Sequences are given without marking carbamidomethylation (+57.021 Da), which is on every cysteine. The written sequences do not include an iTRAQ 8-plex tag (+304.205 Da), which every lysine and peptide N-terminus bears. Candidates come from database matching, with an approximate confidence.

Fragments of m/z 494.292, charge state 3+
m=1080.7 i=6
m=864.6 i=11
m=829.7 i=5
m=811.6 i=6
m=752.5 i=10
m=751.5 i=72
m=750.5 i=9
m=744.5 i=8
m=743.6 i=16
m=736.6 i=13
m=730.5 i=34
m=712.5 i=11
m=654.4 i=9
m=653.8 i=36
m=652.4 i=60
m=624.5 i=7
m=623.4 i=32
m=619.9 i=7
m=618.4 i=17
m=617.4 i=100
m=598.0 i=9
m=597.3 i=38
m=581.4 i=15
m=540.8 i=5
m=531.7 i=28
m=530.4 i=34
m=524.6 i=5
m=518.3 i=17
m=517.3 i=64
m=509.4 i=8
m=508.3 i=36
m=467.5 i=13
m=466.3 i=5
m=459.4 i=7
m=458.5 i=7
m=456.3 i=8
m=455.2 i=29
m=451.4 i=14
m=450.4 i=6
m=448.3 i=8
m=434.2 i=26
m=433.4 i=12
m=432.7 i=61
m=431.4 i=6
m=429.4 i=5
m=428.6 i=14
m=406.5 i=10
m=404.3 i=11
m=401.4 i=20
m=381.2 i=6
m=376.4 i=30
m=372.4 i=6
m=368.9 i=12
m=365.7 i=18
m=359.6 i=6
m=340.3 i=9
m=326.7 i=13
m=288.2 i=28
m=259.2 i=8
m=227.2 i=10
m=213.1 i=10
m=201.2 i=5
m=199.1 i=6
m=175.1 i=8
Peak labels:
* 175.1 = y1
* 288.2 = y2
* 401.4 = y3
* 201.2 = y3++
* 530.4 = y4
* 617.4 = y5
* 730.5 = y6
* 365.7 = y6++
* 829.7 = y7
* 524.6 = y9++
* 434.2 = b1
* 581.4 = b2
* 652.4 = b3
* 751.5 = b4
* 376.4 = b4++
* 864.6 = b5
* 432.7 = b5++
* 1080.7 = b7
* 540.8 = b7++
* 597.3 = b8++
* 653.8 = b9++
* 712.5 = y6-H2O
* 811.6 = y7-H2O
* 467.5 = b6-H2O++
* 618.4 = y5 isotope
* 752.5 = b4 isotope
Peptide: EFAVLSELLR, 99%
Elemental formula: C61[13C]7H113N16[15N]O19
Protein: RAB2, member RAS oncogene family-like (Ralgdsl2, A0ABZ3NN63)
Position in protein: 463-472
Observed mass: 1479.854 Da
Residues whose order the peaks leave open: none

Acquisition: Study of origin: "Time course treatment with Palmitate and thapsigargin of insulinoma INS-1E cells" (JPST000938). organism=Rattus rattus. Sample conditions: material: INS-1E insulinoma cells; strain: INS-1E. Cleaved with trypsin. MS/MS on LTQ Orbitrap Velos, fragmentation by CID. Low-resolution MS/MS; allow 0.5 m/z on fragment masses.